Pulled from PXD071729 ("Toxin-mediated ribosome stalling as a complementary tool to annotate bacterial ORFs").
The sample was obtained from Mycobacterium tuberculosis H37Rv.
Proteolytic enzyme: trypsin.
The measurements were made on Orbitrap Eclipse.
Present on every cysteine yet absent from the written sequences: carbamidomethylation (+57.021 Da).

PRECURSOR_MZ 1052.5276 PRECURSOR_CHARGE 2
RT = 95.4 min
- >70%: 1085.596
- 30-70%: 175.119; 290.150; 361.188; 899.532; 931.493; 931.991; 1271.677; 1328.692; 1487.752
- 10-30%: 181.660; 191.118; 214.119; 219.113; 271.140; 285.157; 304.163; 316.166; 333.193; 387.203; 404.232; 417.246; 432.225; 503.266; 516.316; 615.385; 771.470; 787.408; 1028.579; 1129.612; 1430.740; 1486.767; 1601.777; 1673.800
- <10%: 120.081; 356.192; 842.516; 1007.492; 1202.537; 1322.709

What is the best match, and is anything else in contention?
1. AFAAAADGTGWGEGAGVVVLER (very high)

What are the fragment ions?
175.119 → y(1)
304.163 → y(2)
417.246 → y(3)
516.316 → y(4)
615.385 → y(5)
771.470 → y(7)
842.516 → y(8)
899.532 → y(9)
1028.579 → y(10)
1085.596 → y(11)
1271.677 → y(12)
1328.692 → y(13)
1486.767 → y(15)
1601.777 → y(16)
219.113 → b(2)
290.150 → b(3)
361.188 → b(4)
432.225 → b(5)
503.266 → b(6)
191.118 → a(2)
333.193 → a(4)
404.232 → a(5)
214.119 → int. AAA
285.157 → int. AAAA
120.081 → immonium F

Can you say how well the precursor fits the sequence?
Since the calculated m/z is 1052.5265, the error works out to +1.0 ppm.

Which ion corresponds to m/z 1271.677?
m/z 1271.677 is due to y(12), that is, the last 12 residues (WGEGAGVVVLER), charge 1+.

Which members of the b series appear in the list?
b2, b3, b4, b5 and b6.

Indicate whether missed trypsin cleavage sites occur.
No, none.